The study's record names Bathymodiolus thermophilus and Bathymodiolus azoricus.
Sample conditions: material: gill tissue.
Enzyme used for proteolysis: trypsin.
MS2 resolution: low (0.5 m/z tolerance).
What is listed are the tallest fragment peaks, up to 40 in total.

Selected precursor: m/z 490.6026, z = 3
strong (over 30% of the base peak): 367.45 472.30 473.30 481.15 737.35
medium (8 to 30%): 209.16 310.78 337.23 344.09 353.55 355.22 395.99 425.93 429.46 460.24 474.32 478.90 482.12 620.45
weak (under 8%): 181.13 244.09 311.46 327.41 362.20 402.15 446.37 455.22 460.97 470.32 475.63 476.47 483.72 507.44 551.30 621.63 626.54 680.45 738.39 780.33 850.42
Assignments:
b(6)^2: 310.78
b(3): 337.23
b(7)^2: 367.45
b(8)^2: 395.99
y(8)^2: 425.93
b(9)^2: 460.24
b(5): 507.44
y(5): 551.30
b(6): 620.45
b(6) iso1: 621.63
y(6): 680.45
y(7): 737.35
y(7) iso1: 738.39
y(8): 850.42
Proposed peptide: KAHGIIIGESTSEK
Estimated probability: 0.90
Calculated mass: 1468.7886 Da | Precursor error: -1.8 ppm | Share of listed intensity explained: 32% | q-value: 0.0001 | Residues whose order the peaks leave open: K1-H3, G4-I5, S10-K14